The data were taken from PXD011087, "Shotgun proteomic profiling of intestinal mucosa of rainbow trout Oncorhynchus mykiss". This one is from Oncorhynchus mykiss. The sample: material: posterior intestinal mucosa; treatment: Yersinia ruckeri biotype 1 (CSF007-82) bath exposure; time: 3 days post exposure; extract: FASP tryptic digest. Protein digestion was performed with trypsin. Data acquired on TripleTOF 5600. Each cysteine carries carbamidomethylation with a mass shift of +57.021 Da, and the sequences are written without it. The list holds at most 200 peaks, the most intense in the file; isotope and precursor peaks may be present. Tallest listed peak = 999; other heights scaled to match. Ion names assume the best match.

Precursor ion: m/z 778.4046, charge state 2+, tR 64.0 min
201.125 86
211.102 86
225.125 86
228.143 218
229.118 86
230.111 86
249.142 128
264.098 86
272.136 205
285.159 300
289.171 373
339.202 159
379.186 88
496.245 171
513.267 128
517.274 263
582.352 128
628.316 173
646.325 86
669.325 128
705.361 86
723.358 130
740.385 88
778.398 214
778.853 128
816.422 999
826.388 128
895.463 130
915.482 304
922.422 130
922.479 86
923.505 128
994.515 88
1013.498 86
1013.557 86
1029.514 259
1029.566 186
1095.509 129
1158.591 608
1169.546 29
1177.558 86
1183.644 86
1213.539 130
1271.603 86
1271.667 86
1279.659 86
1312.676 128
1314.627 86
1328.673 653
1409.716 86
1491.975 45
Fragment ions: 201.125 -> int LD-CO, 229.118 -> int LD, 272.136 -> y2-NH3, 285.159 -> b3, 517.274 -> y4, 628.316 -> y5-H2O, 646.325 -> y5, 723.358 -> b7-NH3, 740.385 -> b7, 816.422 -> y7, 915.482 -> y8, 1029.514 -> y9, 1158.591 -> y10, 1271.667 -> y11, 1328.673 -> y12
Possible identities:
1) NLGLENVGLELDNR, 0.99
Mass error: -3.6 ppm
Order not shown by the fragments: N1-L2, G8-L9, L11-R14